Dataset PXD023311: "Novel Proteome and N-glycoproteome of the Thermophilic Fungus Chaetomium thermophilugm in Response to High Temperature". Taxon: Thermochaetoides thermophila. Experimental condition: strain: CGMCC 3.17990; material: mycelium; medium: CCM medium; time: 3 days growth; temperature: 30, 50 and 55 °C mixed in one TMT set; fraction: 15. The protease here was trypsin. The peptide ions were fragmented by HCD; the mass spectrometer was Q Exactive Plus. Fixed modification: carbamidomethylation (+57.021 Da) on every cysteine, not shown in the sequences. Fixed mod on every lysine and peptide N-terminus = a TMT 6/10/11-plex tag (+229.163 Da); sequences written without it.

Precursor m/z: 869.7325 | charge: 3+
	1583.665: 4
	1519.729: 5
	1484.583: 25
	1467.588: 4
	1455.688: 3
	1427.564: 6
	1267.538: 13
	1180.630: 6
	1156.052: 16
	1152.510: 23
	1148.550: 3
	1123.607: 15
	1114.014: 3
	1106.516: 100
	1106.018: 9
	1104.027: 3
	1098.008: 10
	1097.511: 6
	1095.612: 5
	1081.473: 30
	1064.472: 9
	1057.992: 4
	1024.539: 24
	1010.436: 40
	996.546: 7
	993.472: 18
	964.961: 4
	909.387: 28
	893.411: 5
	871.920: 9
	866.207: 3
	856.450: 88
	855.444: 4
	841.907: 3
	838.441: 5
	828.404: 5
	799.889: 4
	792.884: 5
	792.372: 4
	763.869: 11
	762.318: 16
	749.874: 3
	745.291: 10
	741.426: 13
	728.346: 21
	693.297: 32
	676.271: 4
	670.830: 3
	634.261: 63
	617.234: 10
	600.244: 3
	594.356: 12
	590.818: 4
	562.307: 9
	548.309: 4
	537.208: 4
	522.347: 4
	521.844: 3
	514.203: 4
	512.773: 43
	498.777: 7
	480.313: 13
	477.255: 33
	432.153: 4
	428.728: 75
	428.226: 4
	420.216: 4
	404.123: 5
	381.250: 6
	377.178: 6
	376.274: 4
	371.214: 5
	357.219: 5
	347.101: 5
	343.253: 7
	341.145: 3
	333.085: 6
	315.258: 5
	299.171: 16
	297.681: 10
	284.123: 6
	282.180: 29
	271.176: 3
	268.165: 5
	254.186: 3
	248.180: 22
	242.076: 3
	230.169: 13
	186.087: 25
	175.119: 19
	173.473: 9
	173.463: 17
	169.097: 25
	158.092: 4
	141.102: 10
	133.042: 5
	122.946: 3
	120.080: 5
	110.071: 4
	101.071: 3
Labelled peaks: y1 at 175.12; y3 at 377.18; y4 at 537.21; y5 at 634.26; y6 at 762.32; y7 at 909.39; y8 at 1010.44; y9 at 1081.47; y10 at 1152.51; y11 at 1267.54; y12 at 1427.56; y13 at 1484.58; y14 at 1583.67; b1 at 343.25; b2 at 480.31; b3 at 594.36; b3++ at 297.68; b4 at 741.43; b4++ at 371.21; b5 at 856.45; b5++ at 428.73; b6++ at 477.26; b7 at 1024.54; b7++ at 512.77; b8 at 1123.61; b8++ at 562.31; b9 at 1180.63; b9++ at 590.82; b10++ at 670.83; b11 at 1455.69; b11++ at 728.35; b12++ at 763.87; y1-NH3 at 158.09; y5-NH3 at 617.23; y6-NH3 at 745.29; b5-H2O at 838.44; b5-NH3++ at 420.22; a1 at 315.26; a7 at 996.55; a8 at 1095.61; internal PA-CO at 141.10; internal PA at 169.10; internal PAV at 268.17; internal DPA at 284.12; internal GCD at 333.09; internal CDA at 347.10; internal GCDA at 404.12; internal VGCD at 432.15; internal HNFD at 514.20; internal PAVGCD at 600.24; immonium Q at 101.07; immonium H at 110.07; immonium F at 120.08; immonium C(cam) at 133.04; intact tag at 230.17
Ranking:
- IHNFDPAVGCDAATFQPCSDR | almost certain, 99%
Calculated monoisotopic mass: 2606.1845 Da
Precursor mass error: -3.4 ppm
Intensity explained: 65%
Protein match: Glucoamylase (CTHT_0002240, G0RZA2)
Protein's organism: Chaetomium thermophilum
Order not shown by the fragments: S19-D20